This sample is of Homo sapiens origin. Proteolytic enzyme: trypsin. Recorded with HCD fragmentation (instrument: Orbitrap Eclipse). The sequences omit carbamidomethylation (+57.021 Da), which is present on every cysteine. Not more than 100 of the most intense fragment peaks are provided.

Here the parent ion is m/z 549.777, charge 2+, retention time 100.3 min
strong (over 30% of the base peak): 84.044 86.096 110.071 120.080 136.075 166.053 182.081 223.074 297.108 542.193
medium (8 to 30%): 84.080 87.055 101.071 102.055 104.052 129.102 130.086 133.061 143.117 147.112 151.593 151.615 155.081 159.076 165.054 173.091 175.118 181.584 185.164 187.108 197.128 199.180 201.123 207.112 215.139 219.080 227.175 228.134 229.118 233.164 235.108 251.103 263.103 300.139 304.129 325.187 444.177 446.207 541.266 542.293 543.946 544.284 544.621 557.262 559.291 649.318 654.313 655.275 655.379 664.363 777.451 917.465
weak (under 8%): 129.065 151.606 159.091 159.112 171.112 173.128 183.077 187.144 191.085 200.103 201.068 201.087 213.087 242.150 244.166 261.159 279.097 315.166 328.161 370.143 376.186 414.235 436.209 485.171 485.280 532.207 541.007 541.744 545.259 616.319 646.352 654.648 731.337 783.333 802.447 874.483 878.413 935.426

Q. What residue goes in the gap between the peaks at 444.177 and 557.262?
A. The match is leucine or isoleucine (L/I): gap 113.085, residue mass 113.084.

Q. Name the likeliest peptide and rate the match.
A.
- LTQAQIFDY (99%)

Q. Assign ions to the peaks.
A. [(84.044, "imm. Q-17"), (86.096, "imm. L/I"), (101.071, "imm. Q"), (120.080, "imm. F"), (136.075, "imm. Y"), (182.081, "y1"), (187.144, "a2"), (197.128, "b2-18"), (215.139, "b2"), (279.097, "y2-18"), (297.108, "y2"), (325.187, "b3-18"), (328.161, "int(QAQ)"), (376.186, "int(IFD)"), (414.235, "b4"), (444.177, "y3"), (541.266, "parent-17^2"), (542.293, "b5"), (557.262, "y4"), (655.379, "b6"), (802.447, "b7"), (917.465, "b8")]

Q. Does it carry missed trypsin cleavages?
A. None were missed.